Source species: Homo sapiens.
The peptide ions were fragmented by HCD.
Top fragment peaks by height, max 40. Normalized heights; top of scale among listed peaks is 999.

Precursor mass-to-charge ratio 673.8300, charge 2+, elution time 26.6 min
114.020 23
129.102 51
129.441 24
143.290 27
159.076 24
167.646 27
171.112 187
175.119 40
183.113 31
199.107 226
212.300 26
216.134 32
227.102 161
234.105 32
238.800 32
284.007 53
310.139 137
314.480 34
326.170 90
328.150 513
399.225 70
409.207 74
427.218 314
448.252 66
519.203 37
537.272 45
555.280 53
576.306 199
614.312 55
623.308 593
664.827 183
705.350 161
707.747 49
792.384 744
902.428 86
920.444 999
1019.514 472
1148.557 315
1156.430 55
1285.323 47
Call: TPEVQSEQSSVR (0.99)
Modified residues: none
Mass error: -1.4 ppm
Share of listed intensity explained: 90%
Neutral mass: 1345.645 Da
Explained peaks:
114.020 23 none
129.102 51 none
129.441 24 none
143.290 27 none
159.076 24 none
167.646 27 none
171.112 187 a2
175.119 40 y1
183.113 31 none
199.107 226 b2
212.300 26 none
216.134 32 none
227.102 161 int. PE
234.105 32 none
238.800 32 none
284.007 53 none
310.139 137 b3-H2O
314.480 34 none
326.170 90 int. PEV
328.150 513 b3
399.225 70 a4
409.207 74 b4-H2O
427.218 314 b4
448.252 66 y4
519.203 37 none
537.272 45 b5-H2O
555.280 53 b5
576.306 199 y5
614.312 55 none
623.308 593 y11 2+
664.827 183 parent-H2O 2+
705.350 161 y6
707.747 49 none
792.384 744 y7
902.428 86 y8-H2O
920.444 999 y8
1019.514 472 y9
1148.557 315 y10
1156.430 55 none
1285.323 47 none